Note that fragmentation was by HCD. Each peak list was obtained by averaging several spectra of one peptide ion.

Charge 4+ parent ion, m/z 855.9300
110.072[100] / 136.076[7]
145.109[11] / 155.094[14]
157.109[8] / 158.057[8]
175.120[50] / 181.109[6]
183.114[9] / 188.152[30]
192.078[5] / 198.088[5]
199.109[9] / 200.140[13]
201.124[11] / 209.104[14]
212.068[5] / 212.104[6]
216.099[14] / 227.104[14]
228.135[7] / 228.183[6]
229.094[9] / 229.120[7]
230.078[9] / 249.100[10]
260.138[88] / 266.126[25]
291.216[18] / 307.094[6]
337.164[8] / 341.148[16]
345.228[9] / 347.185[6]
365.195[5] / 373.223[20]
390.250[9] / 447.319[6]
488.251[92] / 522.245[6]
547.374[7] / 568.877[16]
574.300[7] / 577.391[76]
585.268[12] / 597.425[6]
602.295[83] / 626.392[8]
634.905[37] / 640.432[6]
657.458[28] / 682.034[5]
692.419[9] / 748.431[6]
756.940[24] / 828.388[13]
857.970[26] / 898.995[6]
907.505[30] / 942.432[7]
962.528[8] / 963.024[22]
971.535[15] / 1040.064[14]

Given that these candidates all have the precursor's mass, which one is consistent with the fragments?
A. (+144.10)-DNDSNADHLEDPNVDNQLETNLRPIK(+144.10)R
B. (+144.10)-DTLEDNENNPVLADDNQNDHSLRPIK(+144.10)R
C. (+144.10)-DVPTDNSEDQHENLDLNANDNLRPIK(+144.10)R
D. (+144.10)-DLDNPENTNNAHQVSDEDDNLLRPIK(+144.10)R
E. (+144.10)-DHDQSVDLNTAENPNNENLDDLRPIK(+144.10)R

Choose D, (+144.10)-DLDNPENTNNAHQVSDEDDNLLRPIK(+144.10)R. b and y ions with a match: 5 for A, 4 for B, 4 for C, 17 for D and 7 for E.

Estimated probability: 99%
Assignments: 110.072 imm. H; 488.251 b3; 260.138 b1; 602.295 b4; 577.391 y8^2; 175.120 y1; 634.905 y9^2; 907.505 y14^2; 657.458 y4; 857.970 y13^2; 266.126 int. HQ; 756.940 y11^2; 963.024 y15-NH3^2; 373.223 b2; 568.877 y8-NH3^2; 341.148 int. NPE; 971.535 y15^2; 1040.064 y16^2; 216.099 int. NT; 227.104 int. PE; 209.104 int. AH; 200.140 int. QV-CO; 828.388 b6; 585.268 b4-NH3; 145.109 whole tag; 201.124 int. LD-CO; 229.094 int. NN; 199.109 int. PE-CO; 230.078 int. DN; 692.419 y10^2; 345.228 a2; 962.528 y15-H2O^2; 626.392 y9-NH3^2; 157.109 y1-H2O; 337.164 int. AHQ; 229.120 int. LD; 574.300 a4; 942.432 b7; 228.135 int. QV; 181.109 int. AH-CO; 212.104 int. NP; 748.431 y11-NH3^2; 898.995 y14-NH3^2; 640.432 y4-NH3; 447.319 y2; 198.088 int. NT-H2O; 365.195 int. HQV